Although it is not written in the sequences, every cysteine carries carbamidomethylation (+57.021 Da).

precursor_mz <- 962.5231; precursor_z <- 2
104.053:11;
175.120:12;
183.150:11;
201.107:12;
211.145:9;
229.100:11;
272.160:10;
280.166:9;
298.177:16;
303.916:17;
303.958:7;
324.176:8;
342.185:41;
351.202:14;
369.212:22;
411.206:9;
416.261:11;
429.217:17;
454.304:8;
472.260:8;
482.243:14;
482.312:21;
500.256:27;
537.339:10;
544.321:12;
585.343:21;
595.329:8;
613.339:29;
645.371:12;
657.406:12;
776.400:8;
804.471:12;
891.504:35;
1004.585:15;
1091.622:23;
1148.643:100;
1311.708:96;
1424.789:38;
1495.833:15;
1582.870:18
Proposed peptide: MPLSALYGSLSFLQQLR (confidence 99%)
PTMs: none
Monoisotopic mass: 1923.0288 Da
Intensity explained: 89%
Cleavages seen: 14 of 16
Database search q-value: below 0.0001
Measured neutral mass: 1923.032 Da
Stretches of unproven order: M1-P2, Q15-L16
Peak annotations: 1148.64 y10 | 1311.71 y11 | 342.19 b3 | 1424.79 y12 | 891.50 y7 | 613.34 b6 | 500.26 b5 | 1091.62 y9 | 369.21 internal PLSA | 585.34 a6 | 1582.87 y14 | 429.22 b4 | 298.18 internal PLS | 1004.59 y8 | 1495.83 y13 | 482.24 b5-H2O | 804.47 y6 | 657.41 y5 | 175.12 y1 | 201.11 a2 | 544.32 y4 | 104.05 Imm-M | 183.15 internal PL-CO | 416.26 y3 | 229.10 b2 | 272.16 internal LSA | 280.17 internal PLS-H2O | 211.15 internal PL | 411.21 b4-H2O | 472.26 a5 | 776.40 b7 | 324.18 b3-H2O | 595.33 b6-H2O

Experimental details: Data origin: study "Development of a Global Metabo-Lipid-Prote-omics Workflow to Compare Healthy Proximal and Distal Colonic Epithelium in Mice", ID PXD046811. The sample was obtained from Mus musculus. The digesting enzyme was trypsin. Spectra from Q Exactive HF-X, fragmentation method HCD.